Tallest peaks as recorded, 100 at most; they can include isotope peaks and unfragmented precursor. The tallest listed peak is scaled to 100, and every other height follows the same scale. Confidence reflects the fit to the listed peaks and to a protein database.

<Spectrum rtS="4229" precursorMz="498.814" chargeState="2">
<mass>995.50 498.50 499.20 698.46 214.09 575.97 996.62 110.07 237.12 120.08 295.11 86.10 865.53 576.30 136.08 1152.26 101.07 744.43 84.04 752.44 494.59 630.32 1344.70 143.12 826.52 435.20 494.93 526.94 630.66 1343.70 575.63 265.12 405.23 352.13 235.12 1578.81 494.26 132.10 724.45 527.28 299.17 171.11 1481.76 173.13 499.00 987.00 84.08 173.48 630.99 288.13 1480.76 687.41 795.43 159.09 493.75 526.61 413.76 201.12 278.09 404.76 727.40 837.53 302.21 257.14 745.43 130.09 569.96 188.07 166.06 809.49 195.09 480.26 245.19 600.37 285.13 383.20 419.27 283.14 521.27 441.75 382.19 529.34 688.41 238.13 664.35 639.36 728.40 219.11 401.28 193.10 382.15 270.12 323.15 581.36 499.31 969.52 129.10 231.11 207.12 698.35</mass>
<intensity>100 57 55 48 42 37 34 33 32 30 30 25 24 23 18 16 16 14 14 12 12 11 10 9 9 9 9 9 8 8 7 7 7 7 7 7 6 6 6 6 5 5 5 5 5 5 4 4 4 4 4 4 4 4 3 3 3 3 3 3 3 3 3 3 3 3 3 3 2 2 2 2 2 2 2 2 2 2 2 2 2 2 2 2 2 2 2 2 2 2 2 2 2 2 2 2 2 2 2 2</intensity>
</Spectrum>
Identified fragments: y1 (132.10) | y2 (245.19) | y6 (698.46) | y7 (826.52) | y7^2 (413.76) | b2 (171.11) | b3 (299.17) | b6 (639.36) | b7 (752.44) | b8 (865.53) | y7-NH3 (809.49) | y7-H2O^2 (404.76) | a2 (143.12) | a7 (724.45) | a8 (837.53) | precursor (996.62) | Q-NH3 immonium (84.04) | L/I immonium (86.10) | Q immonium (101.07)
First choice: GLQPRSLLL, very likely, 95%
Modified residues: none
Molecular formula: C45H81N13O12
Theoretical neutral mass: 995.6128 Da
Matched intensity: 23%
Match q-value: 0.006
From protein: Small ribosomal subunit protein uS15m (MRPS15, P82914)
Residues: 39-47
Taxon: Homo sapiens
Residues whose order the peaks leave open: G1-L2, P4-S6

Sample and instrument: Organism(s): Homo sapiens. Recorded for this sample: run type: fraction series; strain: SK-N-MC expressing HLA-A*02:01; material: cells; health: Ewing sarcoma; treatment: untreated; extract: HLA class I peptides (bb7.2 immunoprecipitation); fraction: 7. Note that the peptides were measured with no protease digestion. The measurements were made on Orbitrap Fusion.